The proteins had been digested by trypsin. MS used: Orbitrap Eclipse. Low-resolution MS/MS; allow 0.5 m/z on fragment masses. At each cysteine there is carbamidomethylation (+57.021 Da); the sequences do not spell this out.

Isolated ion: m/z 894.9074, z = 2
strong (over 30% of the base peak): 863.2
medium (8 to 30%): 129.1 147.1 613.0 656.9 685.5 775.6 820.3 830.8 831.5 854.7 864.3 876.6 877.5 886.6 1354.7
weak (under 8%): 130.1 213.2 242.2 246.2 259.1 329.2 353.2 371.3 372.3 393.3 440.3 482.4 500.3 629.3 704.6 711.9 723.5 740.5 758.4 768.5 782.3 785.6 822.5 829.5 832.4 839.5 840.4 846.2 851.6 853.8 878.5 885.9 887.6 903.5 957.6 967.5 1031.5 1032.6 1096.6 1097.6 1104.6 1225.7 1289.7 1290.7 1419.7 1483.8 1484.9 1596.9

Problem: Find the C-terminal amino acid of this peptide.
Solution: Lysine, i.e. K.

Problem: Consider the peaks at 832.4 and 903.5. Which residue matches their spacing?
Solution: For a gap of 71.1, the match is alanine (A), with residue mass 71.0.

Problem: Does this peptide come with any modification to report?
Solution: Yes, the following: oxidation on M9 and oxidation on M12.

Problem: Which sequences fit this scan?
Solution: KLEEEEQAM[Oxidation]YEM[Oxidation]VK (confidence 0.99)

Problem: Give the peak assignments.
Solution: 129.1: y1-H2O, 147.1: y1, 242.2: b2, 246.2: y2, 353.2: b3-H2O, 371.3: b3, 393.3: y3, 482.4: b4-H2O, 500.3: b4, 629.3: b5, 685.5: y5, 740.5: b6-H2O, 758.4: b6, 830.8: y13(2+), 832.4: y6, 903.5: y7, 957.6: b8, 1031.5: y8, 1104.6: b9, 1289.7: y10, 1290.7: y10 isotope

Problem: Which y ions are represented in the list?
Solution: y1, y2, y3, y5, y6, y7, y8, y10 and y13.

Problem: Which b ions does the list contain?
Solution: b2, b3, b4, b5, b6, b8 and b9.